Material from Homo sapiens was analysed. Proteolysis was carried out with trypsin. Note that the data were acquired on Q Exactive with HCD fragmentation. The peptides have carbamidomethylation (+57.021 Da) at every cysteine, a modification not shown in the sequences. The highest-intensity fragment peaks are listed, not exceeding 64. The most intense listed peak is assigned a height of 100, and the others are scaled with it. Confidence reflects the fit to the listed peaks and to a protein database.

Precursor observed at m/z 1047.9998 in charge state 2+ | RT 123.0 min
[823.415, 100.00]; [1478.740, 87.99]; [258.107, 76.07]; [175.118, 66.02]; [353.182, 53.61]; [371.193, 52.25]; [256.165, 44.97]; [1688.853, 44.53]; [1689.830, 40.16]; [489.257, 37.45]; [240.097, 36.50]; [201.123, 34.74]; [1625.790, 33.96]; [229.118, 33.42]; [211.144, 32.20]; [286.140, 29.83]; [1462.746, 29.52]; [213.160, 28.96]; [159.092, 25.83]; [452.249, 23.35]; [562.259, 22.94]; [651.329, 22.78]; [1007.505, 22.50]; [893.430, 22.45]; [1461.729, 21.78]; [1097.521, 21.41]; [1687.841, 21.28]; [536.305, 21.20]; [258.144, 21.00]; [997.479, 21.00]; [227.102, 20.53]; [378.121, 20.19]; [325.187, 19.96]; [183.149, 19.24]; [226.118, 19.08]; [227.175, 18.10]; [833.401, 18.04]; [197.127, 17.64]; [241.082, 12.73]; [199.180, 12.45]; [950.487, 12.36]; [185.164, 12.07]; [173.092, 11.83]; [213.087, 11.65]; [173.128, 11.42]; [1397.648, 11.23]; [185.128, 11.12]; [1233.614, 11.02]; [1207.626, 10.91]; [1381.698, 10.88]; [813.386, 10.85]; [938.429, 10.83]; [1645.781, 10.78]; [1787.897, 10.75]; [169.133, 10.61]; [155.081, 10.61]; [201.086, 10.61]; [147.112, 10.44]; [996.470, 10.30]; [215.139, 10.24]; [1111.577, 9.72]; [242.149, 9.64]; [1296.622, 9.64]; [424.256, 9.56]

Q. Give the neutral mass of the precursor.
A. From (m/z − 1.00728) × 2 we get 2093.985 Da.

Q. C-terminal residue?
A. Lysine [K].

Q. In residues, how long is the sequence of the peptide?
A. Residue count: 17.

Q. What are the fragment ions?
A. {"147.11": "y1 +K", "536.31": "y4 +FLE", "651.33": "y5 +D", "950.49": "y7 +WL", "1397.65": "y11", "813.39": "y13++ +LD", "258.11": "b2 +EQ", "371.19": "b3 +L", "258.14": "y2-H2O", "240.10": "b2-H2O", "241.08": "b2-NH3", "353.18": "b3-H2O", "452.25": "b4-H2O", "159.09": "imm. W"}

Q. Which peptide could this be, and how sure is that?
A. EQLVLDCSAEWLDFLEK
ID confidence: probable, 90%

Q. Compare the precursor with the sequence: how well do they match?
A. By calculation the m/z is 1048.0063, which means an error of -6.2 ppm.

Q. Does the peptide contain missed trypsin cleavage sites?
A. No missed cleavages.

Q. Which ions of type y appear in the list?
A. y1, y4, y5, y7, y11 and y13.